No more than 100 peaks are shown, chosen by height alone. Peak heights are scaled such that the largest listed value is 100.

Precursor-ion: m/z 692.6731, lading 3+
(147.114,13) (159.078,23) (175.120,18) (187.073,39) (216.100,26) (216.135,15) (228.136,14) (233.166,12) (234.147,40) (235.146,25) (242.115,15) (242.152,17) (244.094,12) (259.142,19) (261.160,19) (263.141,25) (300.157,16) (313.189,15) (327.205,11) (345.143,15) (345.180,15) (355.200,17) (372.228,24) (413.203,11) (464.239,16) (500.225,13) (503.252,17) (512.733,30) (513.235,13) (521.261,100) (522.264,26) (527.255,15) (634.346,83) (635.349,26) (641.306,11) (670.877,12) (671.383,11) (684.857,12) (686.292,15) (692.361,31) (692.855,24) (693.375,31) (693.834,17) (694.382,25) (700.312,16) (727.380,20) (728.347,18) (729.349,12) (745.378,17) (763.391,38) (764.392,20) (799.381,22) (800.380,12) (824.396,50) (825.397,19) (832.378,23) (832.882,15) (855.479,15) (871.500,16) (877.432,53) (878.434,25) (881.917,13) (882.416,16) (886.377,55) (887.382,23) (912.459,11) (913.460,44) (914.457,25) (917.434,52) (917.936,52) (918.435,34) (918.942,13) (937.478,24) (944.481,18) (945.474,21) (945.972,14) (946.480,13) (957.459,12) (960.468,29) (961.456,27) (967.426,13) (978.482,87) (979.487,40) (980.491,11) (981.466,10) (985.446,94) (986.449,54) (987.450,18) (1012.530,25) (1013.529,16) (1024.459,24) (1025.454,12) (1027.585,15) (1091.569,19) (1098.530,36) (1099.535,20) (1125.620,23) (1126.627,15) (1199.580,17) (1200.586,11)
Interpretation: ADASGFHAEVITNELGTESK
Certainty: very high, 99%
Elemental formula: C88H138N24O34
Explained intensity: 51%
Protein: Cuticular protein, putative (IscW_ISCW008454, B7PRE4)
Neutral mass: 2074.997 Da
Specificity: one end was not made by the enzyme
Order not fixed by the main ion series: A1-D2, A3-S4, G5-H7, A8-E9, T17-E18
Labelled peaks: y1 at 147.11 | a2 at 159.08 | b2 at 187.07 | int TN at 216.10 | y2-H2O at 216.14 | y2 at 234.15 | int NE at 244.09 | int AEV at 300.16 | b4 at 345.14 | y3-H2O at 345.18 | y4 at 464.24 | y5-H2O at 503.25 | y5 at 521.26 | y5 isotope at 522.26 | y6 at 634.35 | y6 isotope at 635.35 | b7 at 686.29 | y7-H2O at 745.38 | y7 at 763.39 | y7 isotope at 764.39 | y8 at 877.43 | y8 isotope at 878.43 | b9 at 886.38 | b9 isotope at 887.38 | y18(2+) at 945.47 | y18(2+) isotope at 945.97 | y18(2+) 2nd isotope at 946.48 | y9-H2O at 960.47 | y9-NH3 at 961.46 | b10-H2O at 967.43 | y9 at 978.48 | y9 isotope at 979.49 | y9 2nd isotope at 980.49 | b10 at 985.45 | b10 isotope at 986.45 | b10 2nd isotope at 987.45 | y10 at 1091.57 | b11 at 1098.53 | b11 isotope at 1099.54 | b12 at 1199.58 | b12 isotope at 1200.59

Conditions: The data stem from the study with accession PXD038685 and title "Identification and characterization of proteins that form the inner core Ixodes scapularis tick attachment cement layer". Species in the dataset: Ixodes scapularis and Oryctolagus cuniculus. Experimental condition: extract: urea protein extract, trypsin digest. The sample was digested using trypsin. Instrument used: Q Exactive HF.